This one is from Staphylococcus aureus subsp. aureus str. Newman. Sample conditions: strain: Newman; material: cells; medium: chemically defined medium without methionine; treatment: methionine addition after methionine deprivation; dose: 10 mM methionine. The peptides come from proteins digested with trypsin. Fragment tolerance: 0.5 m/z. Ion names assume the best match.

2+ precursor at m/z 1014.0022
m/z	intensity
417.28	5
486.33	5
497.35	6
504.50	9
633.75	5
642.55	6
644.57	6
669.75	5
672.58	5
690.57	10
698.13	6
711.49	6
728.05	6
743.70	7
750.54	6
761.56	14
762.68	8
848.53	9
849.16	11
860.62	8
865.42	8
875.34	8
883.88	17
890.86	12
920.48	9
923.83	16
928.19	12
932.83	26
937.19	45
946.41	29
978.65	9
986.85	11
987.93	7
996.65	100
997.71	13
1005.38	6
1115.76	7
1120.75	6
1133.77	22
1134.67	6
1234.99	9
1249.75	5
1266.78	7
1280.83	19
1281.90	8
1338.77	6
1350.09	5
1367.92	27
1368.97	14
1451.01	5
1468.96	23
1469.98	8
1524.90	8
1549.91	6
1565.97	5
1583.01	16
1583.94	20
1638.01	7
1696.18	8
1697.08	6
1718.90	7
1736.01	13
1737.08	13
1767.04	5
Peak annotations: y4 at 504.50, y5 at 633.75, b6-H2O at 642.55, y6-H2O at 672.58, y6 at 690.57, y7-H2O at 743.70, y7 at 761.56, y7 13C at 762.68, y15++ at 848.53, y16-H2O++ at 875.34, y8 at 890.86, y17-H2O++ at 923.83, y17++ at 932.83, b17++ at 937.19, prec-H2O++ at 1005.38, y10-H2O at 1115.76, b10-NH3 at 1120.75, y10 at 1133.77, y10 13C at 1134.67, b11-NH3 at 1249.75, b11 at 1266.78, y11 at 1280.83, y11 13C at 1281.90, y12 at 1367.92, y12 13C at 1368.97, y13-H2O at 1451.01, y13 at 1468.96, y13 13C at 1469.98, y14-NH3 at 1565.97, y14 at 1583.01, b16-NH3 at 1718.90, b16 at 1736.01, b16 13C at 1737.08, y16 at 1767.04
Possible peptides:
1. YPALNTSFNEEAGEIVHK[+8.0142]	0.99
Modifications: a heavy SILAC label on K18
Chemical formula: C84[13C]6H135N21[15N]2O30
Monoisotopic mass: 2025.9887 Da
Precursor error: +0.6 ppm
Matched intensity: 53%
Backbone bonds with an ion: 15 of 17
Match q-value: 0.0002
Protein: Dihydrolipoyllysine-residue acetyltransferase component of pyruvate dehydrogenase complex (pdhC, Q59821)
Observed mass: 2025.990 Da
Residues the ladder does not order: N9-E10, I15-V16